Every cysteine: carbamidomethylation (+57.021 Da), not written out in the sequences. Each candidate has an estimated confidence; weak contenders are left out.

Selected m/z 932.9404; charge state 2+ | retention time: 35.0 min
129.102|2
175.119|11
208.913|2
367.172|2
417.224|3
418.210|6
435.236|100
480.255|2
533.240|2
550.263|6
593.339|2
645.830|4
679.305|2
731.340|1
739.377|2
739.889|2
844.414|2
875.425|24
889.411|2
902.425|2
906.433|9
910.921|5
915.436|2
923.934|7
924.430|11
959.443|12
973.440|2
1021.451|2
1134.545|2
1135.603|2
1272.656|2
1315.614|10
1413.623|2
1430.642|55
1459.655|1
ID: DTATGERLDNLEDPYR
Estimated confidence: 99%
Alternative assignments: none in contention
Mods: none
Chemical formula: C77H121N23O31
Error: +3.4 ppm
Bonds covered: 9 of 15
Order taken from the database: T2-E6, N10-L11, P14-Y15
Identified fragments: 175.12 = y1; 417.22 = y3-H2O; 418.21 = y3-NH3; 435.24 = y3; 533.24 = y4-NH3; 550.26 = y4; 645.83 = y10 2+; 679.31 = y5; 731.34 = b7; 844.41 = b8; 875.43 = y15 2+; 889.41 = y7-NH3; 906.43 = y7; 923.93 = precursor-H2O 2+; 924.43 = precursor-NH3 2+; 959.44 = b9; 1021.45 = y8; 1134.55 = y9; 1315.61 = b12; 1413.62 = b13-NH3; 1430.64 = b13

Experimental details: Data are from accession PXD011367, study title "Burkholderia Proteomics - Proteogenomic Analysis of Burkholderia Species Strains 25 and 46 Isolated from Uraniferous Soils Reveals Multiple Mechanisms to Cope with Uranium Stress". Sampled organism(s): Burkholderia sp. H5.7(2011). Conditions of this sample: strain: SRS-46; genome: SAMN08567954; material: cells; treatment: uranyl nitrate; dose: 1000 µM uranium; time: 1 day; medium: 4 M medium with 0.04% yeast extract. Proteolysis was carried out with trypsin. Data acquired on Q Exactive.